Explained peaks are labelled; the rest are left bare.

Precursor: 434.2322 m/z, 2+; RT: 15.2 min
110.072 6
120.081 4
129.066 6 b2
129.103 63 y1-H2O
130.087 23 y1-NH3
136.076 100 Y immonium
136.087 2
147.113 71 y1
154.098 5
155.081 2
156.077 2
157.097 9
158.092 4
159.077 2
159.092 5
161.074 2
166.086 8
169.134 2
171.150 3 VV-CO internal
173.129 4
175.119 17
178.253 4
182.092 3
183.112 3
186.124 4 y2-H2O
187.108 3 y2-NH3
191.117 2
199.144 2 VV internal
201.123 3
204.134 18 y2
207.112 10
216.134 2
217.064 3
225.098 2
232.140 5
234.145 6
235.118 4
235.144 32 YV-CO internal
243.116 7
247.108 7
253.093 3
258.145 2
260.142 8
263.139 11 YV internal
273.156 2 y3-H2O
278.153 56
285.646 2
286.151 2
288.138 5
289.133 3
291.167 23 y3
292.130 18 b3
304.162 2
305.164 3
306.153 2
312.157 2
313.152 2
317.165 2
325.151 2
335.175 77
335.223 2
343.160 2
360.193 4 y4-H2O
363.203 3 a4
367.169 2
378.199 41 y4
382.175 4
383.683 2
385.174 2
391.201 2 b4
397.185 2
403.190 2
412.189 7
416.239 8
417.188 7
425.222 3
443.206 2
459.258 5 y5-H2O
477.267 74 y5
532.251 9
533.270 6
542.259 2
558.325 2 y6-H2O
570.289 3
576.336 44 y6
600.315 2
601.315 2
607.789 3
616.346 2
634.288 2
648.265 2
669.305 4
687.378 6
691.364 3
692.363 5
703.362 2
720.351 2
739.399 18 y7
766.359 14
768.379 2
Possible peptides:
- GAYVVSSGK (0.99)
Elemental formula: C38H62N10O13
Precursor error: +0.1 ppm
Intensity explained: 58%
Bond coverage: 7 of 8
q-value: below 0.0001

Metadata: The origin of the sample is Moorella thermoacetica ATCC 39073. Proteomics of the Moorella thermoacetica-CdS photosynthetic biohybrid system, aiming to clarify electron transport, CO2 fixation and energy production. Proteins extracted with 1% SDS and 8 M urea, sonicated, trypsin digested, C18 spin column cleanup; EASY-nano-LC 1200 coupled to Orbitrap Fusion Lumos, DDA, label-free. Sample details: strain: ATCC 39073. Digestion enzyme: trypsin. Instrument: Orbitrap Fusion Lumos; fragmentation: HCD.